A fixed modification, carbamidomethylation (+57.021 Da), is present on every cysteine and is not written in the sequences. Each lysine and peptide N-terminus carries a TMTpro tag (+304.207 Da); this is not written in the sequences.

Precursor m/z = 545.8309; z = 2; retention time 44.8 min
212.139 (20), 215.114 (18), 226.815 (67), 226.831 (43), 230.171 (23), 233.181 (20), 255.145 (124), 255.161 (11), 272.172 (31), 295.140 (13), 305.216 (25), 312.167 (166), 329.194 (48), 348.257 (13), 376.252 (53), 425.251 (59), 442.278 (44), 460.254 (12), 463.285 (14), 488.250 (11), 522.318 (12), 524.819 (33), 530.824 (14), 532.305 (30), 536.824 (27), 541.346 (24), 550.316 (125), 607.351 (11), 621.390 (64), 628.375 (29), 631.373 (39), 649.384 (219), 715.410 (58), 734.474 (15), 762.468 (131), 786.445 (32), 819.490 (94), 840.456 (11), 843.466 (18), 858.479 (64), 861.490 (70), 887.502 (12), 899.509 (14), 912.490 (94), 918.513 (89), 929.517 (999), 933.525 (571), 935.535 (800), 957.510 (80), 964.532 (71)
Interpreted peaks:
ion	m/z
b4	649.38
y3-NH3	312.17
b5	762.47
b3	550.32
y2-NH3	255.15
b6	819.49
a4	621.39
y4-NH3	425.25
y7	715.41
b1	376.25
y3	329.19
y4	442.28
b4-H2O	631.37
y2	272.17
b3-H2O	532.31
y6	628.38
p-H2O^2+	536.82
tag ion	305.22
y5	541.35
a5	734.47
b2	463.29
a1	348.26
a3	522.32
Interpretation: ASSVLGPR (near certain, 99%)
Elemental formula: C41[13C]7H84N12[15N]2O14
Monoisotopic mass: 1089.6467 Da
Bonds covered: 6 of 7
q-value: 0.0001
Measured neutral mass: 1089.647 Da
Residues the ladder does not order: P7-R8

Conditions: Digestion was done with trypsin. Data were collected on Orbitrap Fusion Lumos.